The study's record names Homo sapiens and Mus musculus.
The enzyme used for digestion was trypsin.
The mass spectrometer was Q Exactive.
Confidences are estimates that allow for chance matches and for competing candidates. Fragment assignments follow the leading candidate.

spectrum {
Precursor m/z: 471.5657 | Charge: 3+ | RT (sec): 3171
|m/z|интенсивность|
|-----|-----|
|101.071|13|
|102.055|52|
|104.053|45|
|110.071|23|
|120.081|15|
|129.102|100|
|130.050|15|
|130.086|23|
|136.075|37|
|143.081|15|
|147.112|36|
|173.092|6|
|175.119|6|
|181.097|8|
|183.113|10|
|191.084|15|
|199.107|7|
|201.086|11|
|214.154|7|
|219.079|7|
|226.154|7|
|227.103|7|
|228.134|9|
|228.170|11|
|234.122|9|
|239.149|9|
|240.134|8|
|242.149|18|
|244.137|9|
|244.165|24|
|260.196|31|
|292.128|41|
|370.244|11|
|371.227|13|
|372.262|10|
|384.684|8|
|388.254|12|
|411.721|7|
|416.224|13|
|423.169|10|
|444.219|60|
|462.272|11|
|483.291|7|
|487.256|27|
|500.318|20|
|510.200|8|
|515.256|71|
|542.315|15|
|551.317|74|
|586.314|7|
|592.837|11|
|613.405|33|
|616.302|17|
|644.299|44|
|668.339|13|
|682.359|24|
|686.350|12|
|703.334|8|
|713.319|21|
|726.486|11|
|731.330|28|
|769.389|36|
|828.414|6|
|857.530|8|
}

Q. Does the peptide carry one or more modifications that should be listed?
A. No modification to report.

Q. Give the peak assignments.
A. 147.112: y1 +K, 260.196: y2 +I, 388.254: y3 +Q, 551.317: y4 +Y, 682.359: y5 +M, 769.389: y6 +S, 244.137: b2 +SR, 444.219: b4 +AE, 515.256: b5 +A, 644.299: b6 +E, 731.330: b7 +S, 129.102: y1-H2O, 130.086: y1-NH3, 370.244: y3-H2O, 371.227: y3-NH3, 713.319: b7-H2O, 416.224: a4, 616.302: a6, 703.334: a7, 173.092: int(AE-CO), 191.084: int(SM-CO), 201.086: int(AE), 214.154: int(QI-CO), 219.079: int(SM), 242.149: int(QI), 292.128: int(YQ), 423.169: int(MYQ), 510.200: int(SMYQ), 101.071: Q immonium, 102.055: E immonium, 104.053: M immonium, 136.075: Y immonium

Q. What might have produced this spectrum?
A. SRAEAESMYQIK (secure)
Apparently also in the isolation window: VKTPEMIIQKPK/3 at m/z 471.28, with 228.170: b2, 244.165: y2, 372.262: y3, 500.318: y4, 613.405: y5, 686.350: b6, 726.486: y6, 857.530: y7